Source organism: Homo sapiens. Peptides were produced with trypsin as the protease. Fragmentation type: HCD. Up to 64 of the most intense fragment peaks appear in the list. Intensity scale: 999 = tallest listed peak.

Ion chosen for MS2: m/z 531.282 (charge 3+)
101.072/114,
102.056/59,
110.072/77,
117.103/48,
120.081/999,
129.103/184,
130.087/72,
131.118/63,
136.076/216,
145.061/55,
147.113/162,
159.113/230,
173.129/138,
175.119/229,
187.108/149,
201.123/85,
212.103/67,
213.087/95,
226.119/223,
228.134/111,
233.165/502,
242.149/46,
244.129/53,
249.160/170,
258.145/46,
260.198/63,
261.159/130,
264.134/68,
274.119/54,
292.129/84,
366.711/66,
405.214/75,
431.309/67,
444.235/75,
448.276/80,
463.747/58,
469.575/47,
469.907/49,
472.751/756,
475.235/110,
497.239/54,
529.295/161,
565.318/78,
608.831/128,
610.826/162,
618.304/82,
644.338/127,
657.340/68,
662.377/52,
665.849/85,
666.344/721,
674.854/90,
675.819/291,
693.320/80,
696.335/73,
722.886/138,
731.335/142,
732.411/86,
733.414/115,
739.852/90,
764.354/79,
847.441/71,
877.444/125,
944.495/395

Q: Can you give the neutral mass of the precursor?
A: A neutral mass of 1590.824 Da follows from (m/z − 1.00728) × 3.

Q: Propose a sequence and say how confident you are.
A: FLDSGPNKAVDSTLK (99%)

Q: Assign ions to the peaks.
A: [(147.113, "y1"), (260.198, "y2"), (448.276, "y4"), (662.377, "y6"), (733.414, "y7"), (565.318, "y11^2"), (608.831, "y12^2"), (666.344, "y13^2"), (722.886, "y14^2"), (261.159, "b2"), (731.335, "b7"), (129.103, "y1-H2O"), (130.087, "y1-NH3"), (657.340, "y13-H2O^2"), (233.165, "a2"), (120.081, "imm. F")]

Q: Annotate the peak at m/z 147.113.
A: m/z 147.113 represents y1, namely the last residue (K), charge 1+.

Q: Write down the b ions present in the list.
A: b2 and b7.